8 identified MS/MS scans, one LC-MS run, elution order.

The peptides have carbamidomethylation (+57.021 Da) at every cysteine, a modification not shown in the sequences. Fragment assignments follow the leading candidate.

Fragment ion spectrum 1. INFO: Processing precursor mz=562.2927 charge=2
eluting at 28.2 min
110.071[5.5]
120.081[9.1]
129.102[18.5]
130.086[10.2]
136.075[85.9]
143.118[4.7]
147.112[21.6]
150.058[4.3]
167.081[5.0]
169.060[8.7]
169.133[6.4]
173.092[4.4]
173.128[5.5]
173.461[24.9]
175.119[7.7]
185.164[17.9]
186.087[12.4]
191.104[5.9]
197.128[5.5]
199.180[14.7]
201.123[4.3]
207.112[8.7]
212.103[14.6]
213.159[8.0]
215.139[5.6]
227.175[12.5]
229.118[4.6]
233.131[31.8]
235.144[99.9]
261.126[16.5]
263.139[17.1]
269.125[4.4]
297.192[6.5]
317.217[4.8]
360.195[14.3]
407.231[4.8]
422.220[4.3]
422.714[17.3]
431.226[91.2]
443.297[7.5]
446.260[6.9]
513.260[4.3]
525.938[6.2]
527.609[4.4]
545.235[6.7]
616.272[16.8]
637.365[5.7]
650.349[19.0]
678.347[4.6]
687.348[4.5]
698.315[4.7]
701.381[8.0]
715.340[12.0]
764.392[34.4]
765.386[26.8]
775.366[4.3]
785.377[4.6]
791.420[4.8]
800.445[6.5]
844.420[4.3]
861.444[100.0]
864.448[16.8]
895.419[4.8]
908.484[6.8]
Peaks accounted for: 147.11 (y(1) +K), 317.22 (y(3) +AV), 446.26 (y(4) +E), 650.35 (y(6) +GF), 764.39 (y(7) +N), 861.44 (y(8) +P), 431.23 (y(8)++), 263.14 (b(2) +VY), 360.20 (b(3) +P), 129.10 (y(1)-H2O), 130.09 (y(1)-NH3), 844.42 (y(8)-NH3), 422.22 (y(8)-H2O++), 422.71 (y(8)-NH3++), 235.14 (a(2)), 212.10 (internal-PN), 269.13 (internal-PNG), 545.24 (internal-PNGFE), 616.27 (internal-PNGFEA), 120.08 (imm. F), 136.08 (imm. Y)
Peptide call: VYPNGFEAVK
Probability correct: 99%
Calculated monoisotopic mass: 1122.5710 Da | Precursor mass error: -0.1 ppm | Matched intensity: 62% | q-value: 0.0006

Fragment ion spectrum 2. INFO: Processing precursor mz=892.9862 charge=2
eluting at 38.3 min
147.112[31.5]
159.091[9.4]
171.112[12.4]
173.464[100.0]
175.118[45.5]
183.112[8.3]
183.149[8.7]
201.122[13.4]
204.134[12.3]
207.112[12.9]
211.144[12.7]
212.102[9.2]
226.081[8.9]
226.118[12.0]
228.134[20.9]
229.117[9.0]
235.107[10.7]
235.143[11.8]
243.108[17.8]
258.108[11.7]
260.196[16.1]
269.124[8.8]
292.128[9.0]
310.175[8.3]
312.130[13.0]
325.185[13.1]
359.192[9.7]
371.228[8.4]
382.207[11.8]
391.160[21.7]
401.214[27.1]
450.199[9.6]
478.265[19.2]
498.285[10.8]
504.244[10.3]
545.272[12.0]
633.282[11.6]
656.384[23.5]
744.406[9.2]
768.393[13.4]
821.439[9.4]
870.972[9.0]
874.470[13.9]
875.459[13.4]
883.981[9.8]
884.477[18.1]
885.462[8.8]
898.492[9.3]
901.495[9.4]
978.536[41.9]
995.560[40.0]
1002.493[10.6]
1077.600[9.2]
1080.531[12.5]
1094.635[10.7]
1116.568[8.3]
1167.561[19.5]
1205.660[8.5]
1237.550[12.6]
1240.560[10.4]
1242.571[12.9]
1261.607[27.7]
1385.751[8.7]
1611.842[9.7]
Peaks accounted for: 175.12 (y(1) +R), 401.21 (y(3) +PE), 656.38 (y(5) +VR), 995.56 (y(8) +PIE), 498.29 (y(8)++), 1094.64 (y(9) +V), 1385.75 (y(11) +YQ), 171.11 (b(2) +IG), 228.13 (b(3) +G), 768.39 (y(6)-NH3), 978.54 (y(8)-NH3), 1077.60 (y(9)-NH3), 1205.66 (y(10)-NH3), 382.21 (b(5)-H2O), 545.27 (b(6)-H2O), 883.98 (precursor-H2O++), 884.48 (precursor-NH3++), 325.19 (internal-QVP)
Peptide call: IGGATYQVPIEVRPER
Probability correct: 99%
Calculated monoisotopic mass: 1783.9581 Da | Precursor mass error: -0.1 ppm | Matched intensity: 34% | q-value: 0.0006

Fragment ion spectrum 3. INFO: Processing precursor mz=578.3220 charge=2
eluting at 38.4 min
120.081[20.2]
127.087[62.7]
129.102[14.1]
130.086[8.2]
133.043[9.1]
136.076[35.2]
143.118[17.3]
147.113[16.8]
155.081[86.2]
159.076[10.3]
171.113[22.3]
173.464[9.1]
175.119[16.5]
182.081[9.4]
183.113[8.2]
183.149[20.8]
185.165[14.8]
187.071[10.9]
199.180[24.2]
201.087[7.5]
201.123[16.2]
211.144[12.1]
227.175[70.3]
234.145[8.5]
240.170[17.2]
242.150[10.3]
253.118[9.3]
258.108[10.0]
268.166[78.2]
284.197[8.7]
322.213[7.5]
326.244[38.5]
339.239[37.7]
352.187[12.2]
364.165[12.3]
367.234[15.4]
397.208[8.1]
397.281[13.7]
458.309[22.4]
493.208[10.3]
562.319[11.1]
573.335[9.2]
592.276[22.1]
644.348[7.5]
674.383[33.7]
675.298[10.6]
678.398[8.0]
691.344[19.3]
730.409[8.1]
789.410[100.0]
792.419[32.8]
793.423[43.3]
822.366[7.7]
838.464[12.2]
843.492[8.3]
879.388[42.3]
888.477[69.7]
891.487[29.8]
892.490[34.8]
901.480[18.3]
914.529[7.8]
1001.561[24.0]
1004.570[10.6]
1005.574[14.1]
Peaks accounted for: 175.12 (y(1) +R), 458.31 (y(4) +AVI), 573.34 (y(5) +D), 674.38 (y(6) +T), 789.41 (y(7) +D), 888.48 (y(8) +V), 1001.56 (y(9) +L), 155.08 (b(2) +GP), 268.17 (b(3) +L), 367.23 (b(4) +V), 127.09 (a(2)), 240.17 (a(3)), 339.24 (a(4)), 284.20 (internal-AVI)
Peptide call: GPLVDTDAVIR
Probability correct: 99%
Calculated monoisotopic mass: 1154.6295 Da | Precursor mass error: -0.1 ppm | Matched intensity: 41% | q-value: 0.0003

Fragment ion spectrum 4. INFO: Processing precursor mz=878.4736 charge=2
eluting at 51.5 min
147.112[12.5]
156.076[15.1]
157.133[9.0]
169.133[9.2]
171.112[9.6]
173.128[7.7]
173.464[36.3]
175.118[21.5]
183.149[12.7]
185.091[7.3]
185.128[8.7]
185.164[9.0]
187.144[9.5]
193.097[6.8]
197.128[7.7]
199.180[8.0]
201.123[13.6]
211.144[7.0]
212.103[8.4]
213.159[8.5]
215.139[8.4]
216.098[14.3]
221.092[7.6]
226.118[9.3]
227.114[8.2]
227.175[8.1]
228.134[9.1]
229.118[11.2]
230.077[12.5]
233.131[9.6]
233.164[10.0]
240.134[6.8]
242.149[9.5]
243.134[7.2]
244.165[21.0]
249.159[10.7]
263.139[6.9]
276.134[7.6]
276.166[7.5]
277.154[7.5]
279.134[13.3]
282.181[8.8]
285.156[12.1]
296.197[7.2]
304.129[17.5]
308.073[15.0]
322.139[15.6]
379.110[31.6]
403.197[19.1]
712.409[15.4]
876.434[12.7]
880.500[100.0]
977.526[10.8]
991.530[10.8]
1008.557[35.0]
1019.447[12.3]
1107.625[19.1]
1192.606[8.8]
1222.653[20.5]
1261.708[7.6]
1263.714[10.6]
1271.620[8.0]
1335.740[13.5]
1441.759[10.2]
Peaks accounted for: 175.12 (y(1) +R), 712.41 (y(7)), 880.50 (y(9) +PA), 1008.56 (y(10) +Q), 1107.63 (y(11) +V), 1222.65 (y(12) +D), 1335.74 (y(13) +L), 221.09 (b(2) +GY), 322.14 (b(3) +T), 991.53 (y(10)-NH3), 304.13 (b(3)-H2O), 403.20 (b(4)-H2O), 193.10 (a(2)), 240.13 (internal-APA), 282.18 (internal-PAL)
Peptide call: GYTVLDVQPAPALANAR
Probability correct: 99%
Calculated monoisotopic mass: 1754.9315 Da | Precursor mass error: +0.6 ppm | Matched intensity: 37% | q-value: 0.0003

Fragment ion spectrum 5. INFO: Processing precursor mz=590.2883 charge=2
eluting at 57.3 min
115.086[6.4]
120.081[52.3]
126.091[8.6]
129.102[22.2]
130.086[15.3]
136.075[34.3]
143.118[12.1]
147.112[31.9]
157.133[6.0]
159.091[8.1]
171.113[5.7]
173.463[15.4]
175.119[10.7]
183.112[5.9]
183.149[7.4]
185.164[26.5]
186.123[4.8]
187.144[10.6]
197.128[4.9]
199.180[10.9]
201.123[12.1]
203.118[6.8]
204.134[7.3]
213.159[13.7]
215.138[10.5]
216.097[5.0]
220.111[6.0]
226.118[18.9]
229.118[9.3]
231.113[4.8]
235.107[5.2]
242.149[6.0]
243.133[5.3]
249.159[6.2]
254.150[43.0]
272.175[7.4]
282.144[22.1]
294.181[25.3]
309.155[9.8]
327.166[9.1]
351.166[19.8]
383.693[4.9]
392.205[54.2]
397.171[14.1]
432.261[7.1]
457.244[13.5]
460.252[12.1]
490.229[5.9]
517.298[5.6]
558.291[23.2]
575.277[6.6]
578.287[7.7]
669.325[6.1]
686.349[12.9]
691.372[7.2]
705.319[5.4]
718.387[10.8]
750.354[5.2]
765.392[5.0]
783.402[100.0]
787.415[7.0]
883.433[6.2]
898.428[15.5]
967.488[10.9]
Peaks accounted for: 147.11 (y(1) +K), 294.18 (y(2) +F), 457.24 (y(3) +Y), 558.29 (y(4) +T), 686.35 (y(5) +Q), 783.40 (y(6) +P), 392.21 (y(6)++), 898.43 (y(7) +D), 282.14 (b(3) +[Gln->pyro-Glu]-QGI), 397.17 (b(4) +D), 129.10 (y(1)-H2O), 130.09 (y(1)-NH3), 669.33 (y(5)-NH3), 765.39 (y(6)-H2O), 383.69 (y(6)-NH3++), 705.32 (b(7)-H2O), 254.15 (a(3)), 143.12 (internal-GI-CO), 171.11 (internal-GI), 201.12 (internal-ID-CO), 226.12 (internal-PQ), 229.12 (internal-ID), 309.16 (internal-PQT-H2O), 327.17 (internal-PQT), 490.23 (internal-PQTY), 120.08 (imm. F), 136.08 (imm. Y)
Peptide call: [Gln->pyro-Glu]-QGIDPQTYFK
Probability correct: 99%
Calculated monoisotopic mass: 1178.5608 Da | Precursor mass error: +1.1 ppm | Matched intensity: 65% | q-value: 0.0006

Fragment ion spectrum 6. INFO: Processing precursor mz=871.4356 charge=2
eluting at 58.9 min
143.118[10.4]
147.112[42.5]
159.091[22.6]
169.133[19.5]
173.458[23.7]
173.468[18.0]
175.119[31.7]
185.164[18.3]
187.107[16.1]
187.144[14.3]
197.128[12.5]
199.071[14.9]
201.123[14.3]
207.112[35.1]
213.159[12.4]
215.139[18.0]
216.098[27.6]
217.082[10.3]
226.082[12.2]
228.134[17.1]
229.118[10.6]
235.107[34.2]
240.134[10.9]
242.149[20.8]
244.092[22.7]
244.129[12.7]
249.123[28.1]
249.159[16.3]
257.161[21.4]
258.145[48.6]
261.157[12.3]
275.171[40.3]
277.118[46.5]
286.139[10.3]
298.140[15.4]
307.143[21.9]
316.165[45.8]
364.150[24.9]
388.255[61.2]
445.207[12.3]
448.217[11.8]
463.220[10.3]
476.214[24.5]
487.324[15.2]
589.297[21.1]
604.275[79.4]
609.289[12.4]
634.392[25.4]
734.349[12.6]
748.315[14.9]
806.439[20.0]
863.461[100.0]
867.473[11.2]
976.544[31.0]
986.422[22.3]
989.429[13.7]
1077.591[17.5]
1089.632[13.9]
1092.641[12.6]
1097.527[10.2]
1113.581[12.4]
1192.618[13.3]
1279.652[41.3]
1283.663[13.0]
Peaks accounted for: 147.11 (y(1) +K), 275.17 (y(2) +Q), 388.26 (y(3) +I), 487.32 (y(4) +V), 634.39 (y(5) +F), 806.44 (y(7) +GD), 863.46 (y(8) +G), 976.54 (y(9) +I), 1077.59 (y(10) +T), 1192.62 (y(11) +D), 1279.65 (y(12) +S), 187.11 (b(2) +VS), 463.22 (b(4) +FE), 257.16 (y(2)-H2O), 258.15 (y(2)-NH3), 316.17 (b(3)-H2O), 445.21 (b(4)-H2O), 748.32 (b(7)-H2O), 228.13 (internal-IGG), 364.15 (internal-SFE)
Peptide call: VSFESDTIGGDFVIQK
Probability correct: 99%
Calculated monoisotopic mass: 1740.8570 Da | Precursor mass error: -0.2 ppm | Matched intensity: 42% | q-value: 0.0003

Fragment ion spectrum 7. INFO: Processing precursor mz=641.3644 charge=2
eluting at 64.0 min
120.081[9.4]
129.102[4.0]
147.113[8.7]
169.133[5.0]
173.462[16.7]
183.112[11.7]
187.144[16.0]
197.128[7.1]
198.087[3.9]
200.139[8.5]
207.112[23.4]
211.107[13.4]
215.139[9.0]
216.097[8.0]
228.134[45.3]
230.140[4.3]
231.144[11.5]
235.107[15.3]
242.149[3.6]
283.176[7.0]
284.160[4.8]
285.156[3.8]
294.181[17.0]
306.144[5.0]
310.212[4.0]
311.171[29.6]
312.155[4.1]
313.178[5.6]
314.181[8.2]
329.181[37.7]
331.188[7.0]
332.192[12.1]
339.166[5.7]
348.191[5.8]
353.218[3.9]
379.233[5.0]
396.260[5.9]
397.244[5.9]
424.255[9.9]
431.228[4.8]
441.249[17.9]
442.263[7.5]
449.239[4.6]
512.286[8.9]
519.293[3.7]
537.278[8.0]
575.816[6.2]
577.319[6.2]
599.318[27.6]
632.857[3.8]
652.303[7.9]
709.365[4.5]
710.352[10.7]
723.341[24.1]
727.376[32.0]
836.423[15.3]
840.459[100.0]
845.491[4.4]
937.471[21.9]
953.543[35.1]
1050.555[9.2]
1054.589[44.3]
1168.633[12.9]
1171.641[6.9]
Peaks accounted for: 147.11 (y(1) +K), 294.18 (y(2) +F), 441.25 (y(3) +F), 512.29 (y(4) +A), 599.32 (y(5) +S), 727.38 (y(6) +Q), 840.46 (y(7) +L), 953.54 (y(8) +I), 1054.59 (y(9) +T), 1168.63 (y(10) +N), 228.13 (b(2) +IN), 329.18 (b(3) +T), 442.26 (b(4) +I), 129.10 (y(1)-H2O), 709.37 (y(6)-H2O), 710.35 (y(6)-NH3), 575.82 (y(10)-H2O++), 211.11 (b(2)-NH3), 311.17 (b(3)-H2O), 312.16 (b(3)-NH3), 424.26 (b(4)-H2O), 200.14 (a(2)), 187.14 (internal-TI-CO), 197.13 (internal-TI-H2O), 198.09 (internal-NT-H2O), 215.14 (internal-TI), 216.10 (internal-NT), 242.15 (internal-LQ), 306.14 (internal-SAF), 120.08 (imm. F)
Peptide call: INTILQSAFFK
Probability correct: 99%
Calculated monoisotopic mass: 1280.7129 Da | Precursor mass error: +1.1 ppm | Matched intensity: 65% | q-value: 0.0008

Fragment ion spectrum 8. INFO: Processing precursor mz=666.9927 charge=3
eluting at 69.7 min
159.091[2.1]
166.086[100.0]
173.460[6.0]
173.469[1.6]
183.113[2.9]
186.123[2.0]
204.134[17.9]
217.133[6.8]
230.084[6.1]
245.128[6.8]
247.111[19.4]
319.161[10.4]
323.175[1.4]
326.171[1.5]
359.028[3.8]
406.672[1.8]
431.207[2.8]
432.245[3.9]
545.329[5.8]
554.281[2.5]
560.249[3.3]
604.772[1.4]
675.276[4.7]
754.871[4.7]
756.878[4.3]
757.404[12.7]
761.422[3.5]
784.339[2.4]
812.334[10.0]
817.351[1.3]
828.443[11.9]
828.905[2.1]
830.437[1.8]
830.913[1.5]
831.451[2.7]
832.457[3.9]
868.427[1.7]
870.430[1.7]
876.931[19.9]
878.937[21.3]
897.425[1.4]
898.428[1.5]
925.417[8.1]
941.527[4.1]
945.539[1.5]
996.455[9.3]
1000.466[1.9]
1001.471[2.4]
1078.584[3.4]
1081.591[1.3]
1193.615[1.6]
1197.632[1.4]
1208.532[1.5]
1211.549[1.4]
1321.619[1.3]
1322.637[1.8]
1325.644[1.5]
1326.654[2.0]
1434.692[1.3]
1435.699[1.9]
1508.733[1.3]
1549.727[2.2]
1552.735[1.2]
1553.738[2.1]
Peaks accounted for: 204.13 (y(2) +GK), 319.16 (y(3) +D), 432.25 (y(4) +L), 545.33 (y(5) +L), 757.40 (y(7) +PD), 828.44 (y(8) +A), 941.53 (y(9) +I), 1078.58 (y(10) +H), 1193.62 (y(11) +D), 1508.73 (y(13) +WE), 754.87 (y(13)++), 876.93 (y(15)++ +PF), 247.11 (b(2) +VM[Oxidation]), 898.43 (b(15)++), 186.12 (y(2)-H2O), 868.43 (y(15)-NH3++), 183.11 (b(2)-CH4SO), 326.17 (internal-PDL), 431.21 (internal-PFW), 554.28 (internal-PDLLD), 560.25 (internal-PFWE), 675.28 (internal-PFWED), 812.33 (internal-PFWEDH), 159.09 (imm. W)
Peptide call: VM[Oxidation]PFWEDHIAPDLLDGK
Probability correct: 99%
Calculated monoisotopic mass: 1997.9557 Da | Precursor mass error: +0.3 ppm | Matched intensity: 40% | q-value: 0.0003

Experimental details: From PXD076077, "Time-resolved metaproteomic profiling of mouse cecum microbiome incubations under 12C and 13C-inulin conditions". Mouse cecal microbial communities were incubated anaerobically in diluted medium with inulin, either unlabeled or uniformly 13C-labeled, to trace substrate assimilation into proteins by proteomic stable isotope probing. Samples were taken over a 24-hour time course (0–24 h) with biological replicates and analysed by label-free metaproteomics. Proteins were digested with trypsin. Setup: Orbitrap Fusion, HCD.